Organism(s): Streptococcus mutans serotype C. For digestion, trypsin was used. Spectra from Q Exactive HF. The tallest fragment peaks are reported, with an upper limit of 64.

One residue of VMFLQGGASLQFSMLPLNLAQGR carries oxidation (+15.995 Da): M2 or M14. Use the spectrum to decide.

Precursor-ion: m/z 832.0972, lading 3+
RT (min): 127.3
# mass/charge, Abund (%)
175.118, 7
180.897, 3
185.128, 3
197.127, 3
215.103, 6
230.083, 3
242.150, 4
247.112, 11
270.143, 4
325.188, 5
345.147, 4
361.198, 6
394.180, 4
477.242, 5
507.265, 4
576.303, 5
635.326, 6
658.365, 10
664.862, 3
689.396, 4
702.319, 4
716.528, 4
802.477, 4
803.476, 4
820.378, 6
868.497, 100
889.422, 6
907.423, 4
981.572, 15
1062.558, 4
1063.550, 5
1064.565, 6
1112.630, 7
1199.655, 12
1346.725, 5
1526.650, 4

The modification lies on M2, hence VM[+15.9949]FLQGGASLQFSMLPLNLAQGR. The site that agrees with b2 at 247.112, y10 at 1112.630 and y11 at 1199.655 is M2 and not M14.

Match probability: 90%
What each peak is: 175.12 -> y1, 185.13 -> internal-LA, 242.15 -> internal-LQ, 247.11 -> b2, 325.19 -> internal-PLN, 394.18 -> b3, 507.27 -> b4, 635.33 -> b5, 658.37 -> y6, 664.86 -> y12-H2O++, 868.50 -> y8, 889.42 -> b9-H2O, 907.42 -> b9, 981.57 -> y9, 1112.63 -> y10, 1199.66 -> y11, 1346.73 -> y12